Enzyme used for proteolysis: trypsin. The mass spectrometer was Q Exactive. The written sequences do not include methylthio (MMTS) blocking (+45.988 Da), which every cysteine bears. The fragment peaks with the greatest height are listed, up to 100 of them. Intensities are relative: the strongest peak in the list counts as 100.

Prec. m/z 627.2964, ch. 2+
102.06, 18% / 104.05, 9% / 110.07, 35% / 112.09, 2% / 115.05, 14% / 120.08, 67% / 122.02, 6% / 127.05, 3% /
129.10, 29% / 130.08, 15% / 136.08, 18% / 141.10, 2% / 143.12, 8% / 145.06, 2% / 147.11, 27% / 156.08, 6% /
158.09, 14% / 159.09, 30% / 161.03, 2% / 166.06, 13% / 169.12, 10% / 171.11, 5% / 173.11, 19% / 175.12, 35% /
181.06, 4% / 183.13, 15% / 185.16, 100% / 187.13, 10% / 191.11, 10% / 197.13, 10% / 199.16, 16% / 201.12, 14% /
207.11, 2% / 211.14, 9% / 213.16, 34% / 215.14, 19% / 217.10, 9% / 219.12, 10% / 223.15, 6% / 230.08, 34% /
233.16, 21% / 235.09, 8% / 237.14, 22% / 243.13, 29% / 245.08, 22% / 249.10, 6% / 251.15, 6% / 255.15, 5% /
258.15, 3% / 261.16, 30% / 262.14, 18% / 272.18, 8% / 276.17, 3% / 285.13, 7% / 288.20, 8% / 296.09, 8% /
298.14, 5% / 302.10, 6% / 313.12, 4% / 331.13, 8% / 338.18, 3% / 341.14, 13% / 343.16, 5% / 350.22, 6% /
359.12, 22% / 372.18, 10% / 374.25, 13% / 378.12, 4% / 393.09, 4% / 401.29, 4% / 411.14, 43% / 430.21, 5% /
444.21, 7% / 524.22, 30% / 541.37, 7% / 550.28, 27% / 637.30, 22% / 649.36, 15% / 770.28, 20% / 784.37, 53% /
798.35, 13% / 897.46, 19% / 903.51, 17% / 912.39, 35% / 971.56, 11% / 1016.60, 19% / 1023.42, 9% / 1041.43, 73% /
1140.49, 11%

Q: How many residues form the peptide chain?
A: Residues: 10.

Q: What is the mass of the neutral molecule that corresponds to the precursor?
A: Neutral mass: 1252.578 Da; formula: (m/z − 1.00728) × 2.

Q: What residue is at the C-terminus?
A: Residue: arginine (R).

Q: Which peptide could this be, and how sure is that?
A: LVENCVCLLR
ID confidence: almost certain

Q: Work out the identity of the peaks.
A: 102.06 is immonium E | 112.09 is immonium R-NH3 | 158.09 is y1-NH3 | 288.20 is y2 | 401.29 is y3 | 550.28 is y4 | 649.36 is y5 | 798.35 is y6 | 912.39 is y7 | 1023.42 is y8-H2O | 1041.43 is y8
Likely co-fragmented peptide: GGDEIFILCDK, charge 2, m/z 628.29; its peaks: 115.05 is b2 | 147.11 is y1 | 230.08 is b3 | 359.12 is b4 | 524.22 is y4 | 637.30 is y5 | 784.37 is y6 | 897.46 is y7